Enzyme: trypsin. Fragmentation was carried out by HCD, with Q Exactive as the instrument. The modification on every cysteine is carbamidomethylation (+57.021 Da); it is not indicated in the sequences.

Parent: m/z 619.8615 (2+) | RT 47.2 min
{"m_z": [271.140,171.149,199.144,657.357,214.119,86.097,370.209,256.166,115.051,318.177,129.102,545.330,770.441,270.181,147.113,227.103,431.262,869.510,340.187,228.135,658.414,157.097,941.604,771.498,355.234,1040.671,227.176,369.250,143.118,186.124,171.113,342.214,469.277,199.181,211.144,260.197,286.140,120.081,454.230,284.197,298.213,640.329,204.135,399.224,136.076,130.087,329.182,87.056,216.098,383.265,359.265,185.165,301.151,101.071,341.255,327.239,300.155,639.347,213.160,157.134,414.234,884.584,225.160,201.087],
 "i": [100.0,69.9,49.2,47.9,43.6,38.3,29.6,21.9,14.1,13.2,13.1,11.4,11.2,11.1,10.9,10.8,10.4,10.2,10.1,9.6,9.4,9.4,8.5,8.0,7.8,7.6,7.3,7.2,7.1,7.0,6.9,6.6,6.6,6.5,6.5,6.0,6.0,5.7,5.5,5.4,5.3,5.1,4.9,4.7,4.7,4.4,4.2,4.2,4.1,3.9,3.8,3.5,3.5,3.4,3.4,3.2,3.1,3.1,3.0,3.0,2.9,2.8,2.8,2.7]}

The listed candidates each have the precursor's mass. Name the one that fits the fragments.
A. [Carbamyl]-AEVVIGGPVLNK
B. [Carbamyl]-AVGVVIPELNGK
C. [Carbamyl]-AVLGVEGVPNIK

B, peptide [Carbamyl]-AVGVVIPELNGK. b and y ions with a match: 2 for A, 13 for B and 4 for C.

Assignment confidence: 90%
Matched peaks:
m/z 86.097: L/I immonium
m/z 87.056: a1+
m/z 115.051: b1+
m/z 129.102: y1-H2O+
m/z 130.087: y1-NH3+
m/z 147.113: y1+
m/z 157.097: int. VG
m/z 171.149: int. VV-CO
m/z 185.165: int. VI-CO
m/z 186.124: a2+
m/z 199.144: int. VV
m/z 204.135: y2+
m/z 211.144: int. IP
m/z 213.160: int. VI
m/z 214.119: b2+
m/z 227.103: int. PE
m/z 228.135: int. LN
m/z 256.166: int. VGV
m/z 271.140: b3+
m/z 301.151: y3-NH3+
m/z 318.177: y3+
m/z 329.182: y6++
m/z 340.187: int. IPE
m/z 342.214: a4+
m/z 355.234: int. VGVV
m/z 369.250: int. GVVI
m/z 370.209: b4+
m/z 414.234: y4-NH3+
m/z 431.262: y4+
m/z 454.230: int. PELN
m/z 469.277: b5+
m/z 639.347: y6-H2O+
m/z 640.329: y6-NH3+
m/z 657.357: y6+
m/z 770.441: y7+
m/z 869.510: y8+